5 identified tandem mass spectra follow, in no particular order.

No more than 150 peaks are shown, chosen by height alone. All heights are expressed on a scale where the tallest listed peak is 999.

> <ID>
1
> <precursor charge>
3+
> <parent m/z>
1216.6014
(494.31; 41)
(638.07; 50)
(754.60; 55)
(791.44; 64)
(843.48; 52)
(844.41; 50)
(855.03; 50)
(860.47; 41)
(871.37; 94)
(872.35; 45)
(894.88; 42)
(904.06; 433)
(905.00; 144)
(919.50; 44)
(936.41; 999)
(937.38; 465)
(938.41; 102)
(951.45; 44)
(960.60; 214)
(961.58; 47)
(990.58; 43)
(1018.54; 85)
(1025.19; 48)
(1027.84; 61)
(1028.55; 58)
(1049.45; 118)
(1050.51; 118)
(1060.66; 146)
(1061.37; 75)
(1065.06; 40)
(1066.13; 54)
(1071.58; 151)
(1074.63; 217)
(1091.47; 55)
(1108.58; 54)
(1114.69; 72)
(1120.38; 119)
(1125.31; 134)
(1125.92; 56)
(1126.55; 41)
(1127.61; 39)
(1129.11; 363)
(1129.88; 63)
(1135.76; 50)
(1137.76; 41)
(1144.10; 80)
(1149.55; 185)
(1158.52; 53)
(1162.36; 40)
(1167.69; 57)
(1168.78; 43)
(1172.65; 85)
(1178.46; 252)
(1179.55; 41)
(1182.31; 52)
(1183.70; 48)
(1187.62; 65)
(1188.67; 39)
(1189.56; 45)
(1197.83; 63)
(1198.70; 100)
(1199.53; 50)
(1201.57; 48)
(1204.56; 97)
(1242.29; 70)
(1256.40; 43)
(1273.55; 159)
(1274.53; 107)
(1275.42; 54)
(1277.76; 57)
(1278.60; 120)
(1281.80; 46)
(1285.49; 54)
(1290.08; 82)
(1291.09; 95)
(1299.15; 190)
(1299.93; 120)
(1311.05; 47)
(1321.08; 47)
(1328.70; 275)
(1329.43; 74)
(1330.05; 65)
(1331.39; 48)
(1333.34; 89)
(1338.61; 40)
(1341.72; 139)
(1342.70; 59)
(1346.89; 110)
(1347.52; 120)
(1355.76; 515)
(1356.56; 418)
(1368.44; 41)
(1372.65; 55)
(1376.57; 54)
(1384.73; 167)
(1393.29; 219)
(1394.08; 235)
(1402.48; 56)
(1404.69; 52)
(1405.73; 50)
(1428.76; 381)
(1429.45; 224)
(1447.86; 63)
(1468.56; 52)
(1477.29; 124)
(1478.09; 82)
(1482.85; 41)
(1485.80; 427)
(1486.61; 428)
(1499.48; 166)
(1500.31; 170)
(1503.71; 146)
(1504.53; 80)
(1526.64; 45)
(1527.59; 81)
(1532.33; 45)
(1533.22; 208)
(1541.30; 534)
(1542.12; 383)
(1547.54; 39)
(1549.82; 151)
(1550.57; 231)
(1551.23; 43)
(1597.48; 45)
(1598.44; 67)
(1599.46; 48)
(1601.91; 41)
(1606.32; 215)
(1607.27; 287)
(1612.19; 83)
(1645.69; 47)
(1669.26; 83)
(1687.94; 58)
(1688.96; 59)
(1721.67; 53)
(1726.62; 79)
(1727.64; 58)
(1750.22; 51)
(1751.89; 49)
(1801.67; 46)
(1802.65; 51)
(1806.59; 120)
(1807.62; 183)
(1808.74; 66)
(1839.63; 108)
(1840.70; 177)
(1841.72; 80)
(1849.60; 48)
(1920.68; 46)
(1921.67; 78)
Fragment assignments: 936.41: y8; 1049.45: y9; 904.06: y16(2+); 1025.19: y18(2+); 1060.66: y19(2+); 1129.11: y20(2+); 1278.60: y23(2+); 1328.70: y24(2+); 1393.29: y25(2+); 1428.76: y26(2+); 1485.80: y27(2+); 1549.82: y28(2+); 1606.32: y29(2+); 1071.58: y29(3+); 1687.94: y30(2+); 1149.55: y31(3+); 990.58: b9; 1091.47: b10; 1526.64: b14; 1299.15: b24(2+); 1355.76: b25(2+); 1447.86: b27(2+); 1612.19: b30(2+); 1669.26: b31(2+); 843.48: b8-H2O; 1290.08: b24-H2O(2+); 1346.89: b25-H2O(2+); 1273.55: y11 or b12-NH3; 937.38: y8 iso1
Top candidate: LSAYIQNAETAQVHAELPSGYESHIPSSQLNYK picked at isotope +2, highly likely, 95%
Intensity explained: 36% | Backbone bonds with an ion: 18 of 32 | Order taken from the database: L1-S2, A11-V13, E16-L17, P18-H24, P26-S27, S28-L30, Y32-K33

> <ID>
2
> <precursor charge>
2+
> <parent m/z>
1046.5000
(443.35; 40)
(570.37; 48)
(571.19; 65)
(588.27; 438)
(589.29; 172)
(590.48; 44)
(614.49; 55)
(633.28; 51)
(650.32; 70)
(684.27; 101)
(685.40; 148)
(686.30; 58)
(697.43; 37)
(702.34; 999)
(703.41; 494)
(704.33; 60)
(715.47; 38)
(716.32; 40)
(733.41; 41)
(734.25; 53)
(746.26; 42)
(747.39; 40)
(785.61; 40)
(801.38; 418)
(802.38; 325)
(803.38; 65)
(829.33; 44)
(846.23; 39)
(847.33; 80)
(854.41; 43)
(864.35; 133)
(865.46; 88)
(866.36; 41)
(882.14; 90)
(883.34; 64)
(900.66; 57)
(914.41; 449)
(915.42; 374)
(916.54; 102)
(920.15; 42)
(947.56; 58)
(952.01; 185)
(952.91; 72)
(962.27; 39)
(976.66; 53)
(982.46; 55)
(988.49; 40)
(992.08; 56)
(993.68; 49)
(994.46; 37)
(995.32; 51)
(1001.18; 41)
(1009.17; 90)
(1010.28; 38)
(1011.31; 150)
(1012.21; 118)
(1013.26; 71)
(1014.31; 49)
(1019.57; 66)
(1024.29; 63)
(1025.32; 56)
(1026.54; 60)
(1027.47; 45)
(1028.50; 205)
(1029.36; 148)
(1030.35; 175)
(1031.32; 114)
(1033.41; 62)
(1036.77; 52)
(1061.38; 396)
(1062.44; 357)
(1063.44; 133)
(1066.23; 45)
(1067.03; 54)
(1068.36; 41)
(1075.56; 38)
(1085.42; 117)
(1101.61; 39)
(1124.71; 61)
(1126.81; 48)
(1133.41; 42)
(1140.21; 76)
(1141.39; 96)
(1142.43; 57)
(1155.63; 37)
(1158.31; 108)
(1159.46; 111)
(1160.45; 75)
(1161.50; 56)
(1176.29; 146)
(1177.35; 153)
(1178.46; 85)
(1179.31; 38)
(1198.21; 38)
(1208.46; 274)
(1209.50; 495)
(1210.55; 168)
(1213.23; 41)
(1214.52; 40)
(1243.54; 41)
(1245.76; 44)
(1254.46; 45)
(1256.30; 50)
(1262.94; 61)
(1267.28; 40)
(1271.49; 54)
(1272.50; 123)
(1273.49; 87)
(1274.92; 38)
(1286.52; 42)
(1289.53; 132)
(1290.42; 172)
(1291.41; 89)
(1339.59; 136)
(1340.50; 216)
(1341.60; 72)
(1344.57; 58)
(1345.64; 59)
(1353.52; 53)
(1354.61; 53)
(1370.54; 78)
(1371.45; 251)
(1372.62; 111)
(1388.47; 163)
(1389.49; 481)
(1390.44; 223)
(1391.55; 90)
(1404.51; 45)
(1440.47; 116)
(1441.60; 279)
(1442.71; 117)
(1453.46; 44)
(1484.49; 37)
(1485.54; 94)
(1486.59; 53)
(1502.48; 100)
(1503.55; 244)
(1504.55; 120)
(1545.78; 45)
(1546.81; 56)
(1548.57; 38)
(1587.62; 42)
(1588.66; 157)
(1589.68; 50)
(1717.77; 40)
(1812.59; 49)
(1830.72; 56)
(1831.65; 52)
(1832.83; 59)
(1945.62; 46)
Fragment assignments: 588.27: y5; 915.42: y8; 1062.44: y9; 1209.50: y10; 1340.50: y11; 1441.60: y12; 1588.66: y13; 1717.77: y14; 952.01: y16(2+); 650.32: b6; 882.14: b8; 1029.36: b9; 1176.29: b10; 1289.53: b11; 1388.47: b12; 1503.55: b13; 1830.72: b16; 571.19: y5-NH3; 914.41: y15-H2O(2+); 734.25: b7-NH3; 864.35: b8-H2O; 1011.31: b9-H2O; 1158.31: b10-H2O; 1159.46: b10-NH3; 1271.49: b11-H2O; 1272.50: b11-NH3; 1370.54: b12-H2O; 1371.45: b12-NH3; 1485.54: b13-H2O; 589.29: y5 iso1; 865.46: b8-H2O iso1; 883.34: b8 iso1; 916.54: y8 iso1; 1012.21: b9-H2O iso1; 1063.44: y9 iso1; 1160.45: b10-NH3 iso1; 1210.55: y10 iso1; 1273.49: b11-NH3 iso1; 1341.60: y11 iso1; 1372.62: b12-NH3 iso1; 1442.71: y12 iso1; 1504.55: b13 iso1; 1589.68: y13 iso1; 1831.65: b16 iso1
Top candidate: TSGQEFTMFFIVN(deam)PTENK picked at isotope +1, highly likely, 85%
Intensity explained: 41% | Backbone bonds with an ion: 12 of 17 | Order taken from the database: T1-S2, G3-Q4, P14-E16, N17-K18

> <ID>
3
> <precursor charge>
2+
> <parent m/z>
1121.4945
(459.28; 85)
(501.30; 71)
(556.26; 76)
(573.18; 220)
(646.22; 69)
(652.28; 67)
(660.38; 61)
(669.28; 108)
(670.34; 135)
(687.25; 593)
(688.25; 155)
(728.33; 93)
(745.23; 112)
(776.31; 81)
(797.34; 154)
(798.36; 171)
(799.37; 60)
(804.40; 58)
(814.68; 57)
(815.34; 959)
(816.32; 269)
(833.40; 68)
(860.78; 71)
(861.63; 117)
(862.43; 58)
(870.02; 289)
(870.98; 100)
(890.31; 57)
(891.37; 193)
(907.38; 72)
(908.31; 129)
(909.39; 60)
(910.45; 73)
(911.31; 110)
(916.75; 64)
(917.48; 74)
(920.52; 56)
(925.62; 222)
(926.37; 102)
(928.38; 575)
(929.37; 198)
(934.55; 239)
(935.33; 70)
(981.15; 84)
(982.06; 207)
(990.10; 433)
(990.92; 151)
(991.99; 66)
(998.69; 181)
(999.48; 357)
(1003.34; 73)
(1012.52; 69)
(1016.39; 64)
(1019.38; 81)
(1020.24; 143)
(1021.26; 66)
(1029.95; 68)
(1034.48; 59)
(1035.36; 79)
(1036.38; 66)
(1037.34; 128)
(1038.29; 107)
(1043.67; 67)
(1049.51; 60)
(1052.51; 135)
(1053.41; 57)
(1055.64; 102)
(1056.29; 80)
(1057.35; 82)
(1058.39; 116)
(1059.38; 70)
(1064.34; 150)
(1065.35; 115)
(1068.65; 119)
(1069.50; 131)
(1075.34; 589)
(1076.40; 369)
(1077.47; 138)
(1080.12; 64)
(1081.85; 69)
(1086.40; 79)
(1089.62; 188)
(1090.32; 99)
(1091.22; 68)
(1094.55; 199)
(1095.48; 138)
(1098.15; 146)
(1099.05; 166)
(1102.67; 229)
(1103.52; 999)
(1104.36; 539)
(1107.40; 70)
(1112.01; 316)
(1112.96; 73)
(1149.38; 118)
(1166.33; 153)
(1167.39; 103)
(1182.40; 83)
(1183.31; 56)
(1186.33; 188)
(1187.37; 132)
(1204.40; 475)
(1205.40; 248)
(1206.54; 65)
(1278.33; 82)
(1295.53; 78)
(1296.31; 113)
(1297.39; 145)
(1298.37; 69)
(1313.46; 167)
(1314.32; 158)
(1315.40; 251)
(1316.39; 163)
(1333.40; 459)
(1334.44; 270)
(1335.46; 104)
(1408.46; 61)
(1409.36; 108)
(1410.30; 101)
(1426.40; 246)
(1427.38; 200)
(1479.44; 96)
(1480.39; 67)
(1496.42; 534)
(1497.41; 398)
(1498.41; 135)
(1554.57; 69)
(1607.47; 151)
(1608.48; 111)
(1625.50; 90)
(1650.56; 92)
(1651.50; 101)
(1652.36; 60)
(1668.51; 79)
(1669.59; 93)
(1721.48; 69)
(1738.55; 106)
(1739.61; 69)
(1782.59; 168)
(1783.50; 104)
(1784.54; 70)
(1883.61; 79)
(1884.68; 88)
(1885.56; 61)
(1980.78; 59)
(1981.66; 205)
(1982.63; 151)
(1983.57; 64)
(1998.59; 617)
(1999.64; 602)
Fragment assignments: 459.28: y4; 573.18: y5; 687.25: y6; 815.34: y7; 928.38: y8; 1075.34: y9; 1204.40: y10; 1333.40: y11; 1496.42: y12; 1738.55: y14; 870.02: y14(2+); 1064.34: y17(2+); 745.23: b6; 908.31: b7; 1037.34: b8; 1166.33: b9; 1313.46: b10; 1426.40: b11; 1554.57: b12; 1668.51: b13; 1782.59: b14; 1883.61: b15; 1998.59: b16; 911.31: y8-NH3; 1057.35: y9-H2O; 1315.40: y11-H2O; 1479.44: y12-NH3; 890.31: b7-H2O; 1019.38: b8-H2O; 1020.24: b8-NH3; 1149.38: b9-NH3; 1295.53: b10-H2O; 1296.31: b10-NH3; 1408.46: b11-H2O; 1409.36: b11-NH3; 1650.56: b13-H2O; 1651.50: b13-NH3; 1980.78: b16-H2O; 1981.66: b16-NH3; 1112.01: precursor-H2O(2+); 688.25: y6 iso1; 816.32: y7 iso1; 909.39: b7 iso1; 929.37: y8 iso1; 1021.26: b8-NH3 iso1; 1038.29: b8 iso1; 1076.40: y9 iso1; 1167.39: b9 iso1; 1205.40: y10 iso1; 1314.32: b10 iso1; 1316.39: y11-H2O iso1; 1334.44: y11 iso1; 1410.30: b11-NH3 iso1; 1427.38: b11 iso1; 1480.39: y12-NH3 iso1; 1497.41: y12 iso1; 1652.36: b13-NH3 iso1; 1669.59: b13 iso1; 1739.61: y14 iso1; 1783.50: b14 iso1; 1884.68: b15 iso1; 1982.63: b16-NH3 iso1; 1999.64: b16 iso1
Top candidate: LMEENQYEEFLKNNTDSH picked at isotope +1, almost certain, 99%
Intensity explained: 55% | Backbone bonds with an ion: 13 of 17 | Order taken from the database: M2-E4, N5-Q6, S17-H18

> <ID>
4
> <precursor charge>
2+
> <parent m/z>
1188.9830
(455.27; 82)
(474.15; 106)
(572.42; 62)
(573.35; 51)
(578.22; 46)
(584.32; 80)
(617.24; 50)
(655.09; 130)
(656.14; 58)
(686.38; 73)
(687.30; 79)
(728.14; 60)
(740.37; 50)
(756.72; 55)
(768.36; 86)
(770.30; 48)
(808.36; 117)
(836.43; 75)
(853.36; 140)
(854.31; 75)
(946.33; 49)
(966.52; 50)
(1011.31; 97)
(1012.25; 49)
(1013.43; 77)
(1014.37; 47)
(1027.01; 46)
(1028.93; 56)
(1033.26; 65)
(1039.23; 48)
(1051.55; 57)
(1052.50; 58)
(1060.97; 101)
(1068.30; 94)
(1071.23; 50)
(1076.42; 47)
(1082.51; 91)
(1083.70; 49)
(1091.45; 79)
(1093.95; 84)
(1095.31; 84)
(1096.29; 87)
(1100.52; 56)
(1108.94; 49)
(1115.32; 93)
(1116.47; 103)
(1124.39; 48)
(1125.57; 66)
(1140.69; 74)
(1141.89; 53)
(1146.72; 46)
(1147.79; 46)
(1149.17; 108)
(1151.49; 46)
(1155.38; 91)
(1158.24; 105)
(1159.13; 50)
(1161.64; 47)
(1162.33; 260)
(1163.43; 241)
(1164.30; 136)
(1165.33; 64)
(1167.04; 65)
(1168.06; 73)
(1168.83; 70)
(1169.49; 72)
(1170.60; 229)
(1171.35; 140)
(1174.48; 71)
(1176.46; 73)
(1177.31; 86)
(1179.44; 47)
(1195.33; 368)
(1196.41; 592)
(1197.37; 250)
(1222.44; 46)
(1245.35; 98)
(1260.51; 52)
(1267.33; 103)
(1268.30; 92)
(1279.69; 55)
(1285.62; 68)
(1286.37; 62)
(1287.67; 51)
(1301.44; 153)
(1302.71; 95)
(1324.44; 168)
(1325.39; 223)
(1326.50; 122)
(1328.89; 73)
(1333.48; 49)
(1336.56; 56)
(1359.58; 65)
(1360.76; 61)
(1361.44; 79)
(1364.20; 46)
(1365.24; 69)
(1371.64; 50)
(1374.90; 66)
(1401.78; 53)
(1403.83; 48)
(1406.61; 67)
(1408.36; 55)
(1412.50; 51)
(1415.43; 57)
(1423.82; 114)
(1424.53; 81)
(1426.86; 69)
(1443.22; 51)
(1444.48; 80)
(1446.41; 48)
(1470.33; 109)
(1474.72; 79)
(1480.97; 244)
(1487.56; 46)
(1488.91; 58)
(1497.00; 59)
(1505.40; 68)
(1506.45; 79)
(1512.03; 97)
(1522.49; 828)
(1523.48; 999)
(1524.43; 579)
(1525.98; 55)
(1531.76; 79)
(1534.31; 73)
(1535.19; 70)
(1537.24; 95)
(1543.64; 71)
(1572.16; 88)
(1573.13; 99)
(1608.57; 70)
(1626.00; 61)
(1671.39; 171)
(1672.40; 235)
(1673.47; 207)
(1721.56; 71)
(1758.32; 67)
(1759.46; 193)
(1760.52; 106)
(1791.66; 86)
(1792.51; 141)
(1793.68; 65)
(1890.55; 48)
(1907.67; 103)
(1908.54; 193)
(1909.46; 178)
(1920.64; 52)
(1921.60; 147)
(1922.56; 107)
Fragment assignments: 655.09: y5; 1011.31: y8; 1195.33: y10; 1324.44: y11; 1522.49: y13; 1673.47: y14; 1760.52: y15; 617.24: b6; 1793.68: b17; 1177.31: y10-H2O; 656.14: y5 iso1; 1012.25: y8 iso1
Top candidate: ALAVLC(mmts)SC(triox)PTEPSNELAEC(mmts)MR, highly likely, 90%
Precursor error: -3.5 ppm | Intensity explained: 14% | Backbone bonds with an ion: 8 of 20 | Order taken from the database: A1-C6, P9-T10, P12-S13, N14-L16, E18-R21

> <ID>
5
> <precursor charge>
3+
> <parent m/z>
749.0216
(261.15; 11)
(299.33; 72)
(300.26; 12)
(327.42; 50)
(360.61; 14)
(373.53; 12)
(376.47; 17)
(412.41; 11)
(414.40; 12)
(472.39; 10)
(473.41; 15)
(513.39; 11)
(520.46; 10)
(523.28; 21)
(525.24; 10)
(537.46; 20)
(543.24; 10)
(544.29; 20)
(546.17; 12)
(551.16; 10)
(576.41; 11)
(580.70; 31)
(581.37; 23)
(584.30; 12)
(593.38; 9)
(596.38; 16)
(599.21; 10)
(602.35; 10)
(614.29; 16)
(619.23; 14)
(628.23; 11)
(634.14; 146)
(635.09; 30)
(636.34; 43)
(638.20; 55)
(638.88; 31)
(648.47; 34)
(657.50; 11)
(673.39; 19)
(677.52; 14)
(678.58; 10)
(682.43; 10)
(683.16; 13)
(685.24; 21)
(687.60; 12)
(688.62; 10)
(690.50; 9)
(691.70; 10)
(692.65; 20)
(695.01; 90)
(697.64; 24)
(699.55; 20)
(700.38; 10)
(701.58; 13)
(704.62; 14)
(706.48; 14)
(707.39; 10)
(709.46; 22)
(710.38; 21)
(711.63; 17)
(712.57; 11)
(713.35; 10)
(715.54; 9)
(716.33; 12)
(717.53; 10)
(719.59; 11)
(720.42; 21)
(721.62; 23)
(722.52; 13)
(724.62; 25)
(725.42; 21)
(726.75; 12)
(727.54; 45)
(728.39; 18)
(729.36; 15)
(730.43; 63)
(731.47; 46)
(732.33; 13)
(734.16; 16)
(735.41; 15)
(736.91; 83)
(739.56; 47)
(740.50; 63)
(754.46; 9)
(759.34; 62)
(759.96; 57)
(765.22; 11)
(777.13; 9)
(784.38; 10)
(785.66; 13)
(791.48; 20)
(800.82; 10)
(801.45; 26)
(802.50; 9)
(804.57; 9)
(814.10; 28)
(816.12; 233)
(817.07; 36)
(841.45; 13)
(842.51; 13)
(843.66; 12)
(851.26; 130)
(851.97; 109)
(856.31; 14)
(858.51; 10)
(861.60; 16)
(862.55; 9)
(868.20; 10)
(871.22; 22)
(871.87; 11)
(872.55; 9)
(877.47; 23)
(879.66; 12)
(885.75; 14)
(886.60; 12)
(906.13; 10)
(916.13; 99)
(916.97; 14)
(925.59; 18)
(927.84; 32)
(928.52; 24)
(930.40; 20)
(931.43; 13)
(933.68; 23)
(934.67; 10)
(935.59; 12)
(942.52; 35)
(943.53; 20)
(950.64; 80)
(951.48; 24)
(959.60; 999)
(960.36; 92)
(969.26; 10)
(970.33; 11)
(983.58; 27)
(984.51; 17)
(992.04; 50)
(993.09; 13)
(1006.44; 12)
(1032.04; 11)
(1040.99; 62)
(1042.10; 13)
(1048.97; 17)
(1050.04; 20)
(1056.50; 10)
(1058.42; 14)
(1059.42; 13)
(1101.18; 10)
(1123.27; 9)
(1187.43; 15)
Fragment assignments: 523.28: y4; 695.01: y12(2+); 816.12: y14(2+); 851.26: y15(2+); 916.13: y16(2+); 959.60: y17(2+); 327.42: b2; 727.54: b6; 950.64: y17-H2O(2+); 634.14: y17-H2O(3+); 709.46: b6-H2O; 299.33: a2; 728.39: b6 iso1
Top candidate: YYSEAIELDSSNHVLFSNR picked at isotope +1, almost certain, 99%
Intensity explained: 43% | Backbone bonds with an ion: 7 of 18 | Order taken from the database: L8-L15, F16-R19

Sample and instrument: Organism(s): Bemisia tabaci. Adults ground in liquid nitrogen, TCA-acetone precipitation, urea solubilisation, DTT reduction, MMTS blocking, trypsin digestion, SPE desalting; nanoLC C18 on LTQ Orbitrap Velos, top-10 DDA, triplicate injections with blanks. Sample details: material: whole adult insects; medium: cotton seedlings. Proteolytic enzyme: trypsin. Measured on LTQ Orbitrap Velos. Fragment masses are of low resolution, good to about 0.5 m/z.